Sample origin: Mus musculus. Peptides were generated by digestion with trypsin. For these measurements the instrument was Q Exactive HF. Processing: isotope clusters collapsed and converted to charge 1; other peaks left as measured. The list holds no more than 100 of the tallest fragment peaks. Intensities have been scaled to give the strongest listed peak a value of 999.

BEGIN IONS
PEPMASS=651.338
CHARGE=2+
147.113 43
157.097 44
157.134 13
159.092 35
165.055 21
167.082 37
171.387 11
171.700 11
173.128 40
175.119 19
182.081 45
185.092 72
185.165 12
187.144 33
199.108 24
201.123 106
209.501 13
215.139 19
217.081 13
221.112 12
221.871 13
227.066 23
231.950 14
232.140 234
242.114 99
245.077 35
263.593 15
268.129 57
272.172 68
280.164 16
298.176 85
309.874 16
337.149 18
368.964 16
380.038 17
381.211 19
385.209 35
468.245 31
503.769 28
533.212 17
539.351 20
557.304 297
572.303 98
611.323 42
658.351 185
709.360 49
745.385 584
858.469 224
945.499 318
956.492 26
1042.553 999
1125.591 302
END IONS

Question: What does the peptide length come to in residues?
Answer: Number of residues: 13.

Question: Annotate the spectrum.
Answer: 175.12: y1 +R | 232.14: y2 +G | 658.35: y6 | 858.47: y8 +LS | 945.50: y9 +S | 1042.55: y10 +P | 572.30: y11++ +T | 1125.59: y11-H2O | 242.11: b3-H2O | 157.10: int. PS-CO | 167.08: int. PS-H2O | 173.13: int. SL-CO | 185.09: int. PS | 199.11: int. TP | 201.12: int. SL | 280.16: int. PSL-H2O | 298.18: int. PSL | 385.21: int. PSLS

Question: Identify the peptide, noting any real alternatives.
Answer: ASTPSLSTPLDGR (0.99)